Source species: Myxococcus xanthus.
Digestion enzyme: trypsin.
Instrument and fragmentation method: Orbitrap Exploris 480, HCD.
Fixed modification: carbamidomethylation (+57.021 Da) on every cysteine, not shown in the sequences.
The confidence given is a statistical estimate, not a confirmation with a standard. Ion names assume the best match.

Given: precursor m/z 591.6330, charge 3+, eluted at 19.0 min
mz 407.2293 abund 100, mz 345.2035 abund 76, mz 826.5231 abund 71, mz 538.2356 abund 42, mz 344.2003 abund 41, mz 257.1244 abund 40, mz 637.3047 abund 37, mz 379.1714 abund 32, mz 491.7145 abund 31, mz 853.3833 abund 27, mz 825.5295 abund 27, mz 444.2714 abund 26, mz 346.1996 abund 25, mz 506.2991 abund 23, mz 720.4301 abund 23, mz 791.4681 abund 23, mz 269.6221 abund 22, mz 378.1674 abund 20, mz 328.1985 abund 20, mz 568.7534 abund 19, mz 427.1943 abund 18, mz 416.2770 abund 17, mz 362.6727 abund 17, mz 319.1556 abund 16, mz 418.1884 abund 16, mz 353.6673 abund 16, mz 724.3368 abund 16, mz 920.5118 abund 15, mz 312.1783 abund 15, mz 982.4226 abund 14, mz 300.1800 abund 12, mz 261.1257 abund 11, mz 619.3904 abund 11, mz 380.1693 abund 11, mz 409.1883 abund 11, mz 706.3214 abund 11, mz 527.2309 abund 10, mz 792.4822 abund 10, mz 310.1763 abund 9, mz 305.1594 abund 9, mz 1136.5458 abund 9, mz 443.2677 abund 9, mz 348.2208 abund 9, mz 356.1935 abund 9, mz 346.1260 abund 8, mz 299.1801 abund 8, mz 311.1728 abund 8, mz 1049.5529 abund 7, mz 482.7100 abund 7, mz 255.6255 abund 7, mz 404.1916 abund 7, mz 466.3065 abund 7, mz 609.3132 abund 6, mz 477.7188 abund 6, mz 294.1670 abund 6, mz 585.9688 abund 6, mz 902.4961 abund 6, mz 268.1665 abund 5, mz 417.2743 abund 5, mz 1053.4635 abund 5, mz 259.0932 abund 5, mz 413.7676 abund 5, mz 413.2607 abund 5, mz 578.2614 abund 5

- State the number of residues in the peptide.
  15 residues.

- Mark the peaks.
  310.1763,y(2)
407.2293,y(3)
506.2991,y(4)
720.4301,y(6)
791.4681,y(7)
920.5118,y(8)
1049.5529,y(9)
294.1670,b(2)
538.2356,b(4)
269.6221,b(4)²⁺
637.3047,b(5)
319.1556,b(5)²⁺
724.3368,b(6)
362.6727,b(6)²⁺
853.3833,b(7)
427.1943,b(7)²⁺
982.4226,b(8)
491.7145,b(8)²⁺
1053.4635,b(9)
527.2309,b(9)²⁺
902.4961,y(8)-H2O
706.3214,b(6)-H2O
353.6673,b(6)-H2O²⁺
418.1884,b(7)-H2O²⁺
482.7100,b(8)-H2O²⁺
568.7534,b(10)-H2O²⁺
609.3132,a(5)
259.0932,int. EE
261.1257,int. PY
346.1260,int. SEE

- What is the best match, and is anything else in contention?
  RHDEVSEEATLVPYK, very strong, 99%

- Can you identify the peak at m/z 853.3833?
  The signal at m/z 853.3833 corresponds to b(7), namely the first 7 residues (RHDEVSE), charge 1+.

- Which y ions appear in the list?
  y2, y3, y4, y6, y7, y8 and y9.